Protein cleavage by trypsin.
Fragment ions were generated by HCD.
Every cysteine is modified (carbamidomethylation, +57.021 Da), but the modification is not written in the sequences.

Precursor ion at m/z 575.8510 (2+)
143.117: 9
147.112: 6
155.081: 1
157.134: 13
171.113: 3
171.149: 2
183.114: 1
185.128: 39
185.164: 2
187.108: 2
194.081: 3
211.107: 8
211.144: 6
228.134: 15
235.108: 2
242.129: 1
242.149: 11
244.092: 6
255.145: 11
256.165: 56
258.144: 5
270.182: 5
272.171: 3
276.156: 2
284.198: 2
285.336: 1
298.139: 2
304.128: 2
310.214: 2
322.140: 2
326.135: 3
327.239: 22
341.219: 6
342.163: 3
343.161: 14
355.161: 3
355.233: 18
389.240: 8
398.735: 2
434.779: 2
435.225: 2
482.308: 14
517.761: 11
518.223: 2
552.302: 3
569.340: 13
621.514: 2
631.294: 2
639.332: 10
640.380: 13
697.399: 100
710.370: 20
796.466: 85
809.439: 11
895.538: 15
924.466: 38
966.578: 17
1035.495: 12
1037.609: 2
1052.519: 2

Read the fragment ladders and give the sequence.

Neutral precursor mass: 1149.687 Da, from m/z 575.8510 at charge 2+.

y series, C-terminal residue first, counted from water plus a proton (19.018):
y2 272.171: +253.153 = a gap, perhaps P + R
y4 482.308: +210.137 = a gap, perhaps L/I + P
y5 569.340: +87.032 = S
y6 640.380: +71.040 = A
y7 697.399: +57.019 = G
y8 796.466: +99.067 = V
y9 895.538: +99.072 = V
y10 966.578: +71.040 = A
y11 1037.609: +71.031 = A
From the end of the y ladder to the whole peptide (MH+): 113.09 = L/I

b ions in order from the N-terminus, measured from a proton (1.007):
b2 185.128: +184.121 = a gap, perhaps A + L/I
b3 256.165: +71.037 = A
b4 355.233: +99.068 = V

From these steps alone: LAAVVGAS[210.137][253.153]. Leu and Ile weigh the same, so both are written L.

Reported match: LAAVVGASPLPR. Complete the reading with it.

210.137 = PL (calculated 210.137)
253.153 = PR (calculated 253.154)
Peptide mass: 1149.687 Da (calculated).

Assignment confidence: 99%
Marked peaks: AV-CO internal at 143.117 | a2 at 157.134 | AV internal at 171.113 | b2 at 185.128 | PL internal at 211.144 | VGA internal at 228.134 | AAV internal at 242.149 | y2-NH3 at 255.145 | b3 at 256.165 | AVV internal at 270.182 | y2 at 272.171 | a4 at 327.239 | AAVV internal at 341.219 | b4 at 355.233 | y8^2 at 398.735 | y4 at 482.308 | y5 at 569.340 | y6 at 640.380 | y7 at 697.399 | y8 at 796.466 | y9 at 895.538 | y10 at 966.578 | y11 at 1037.609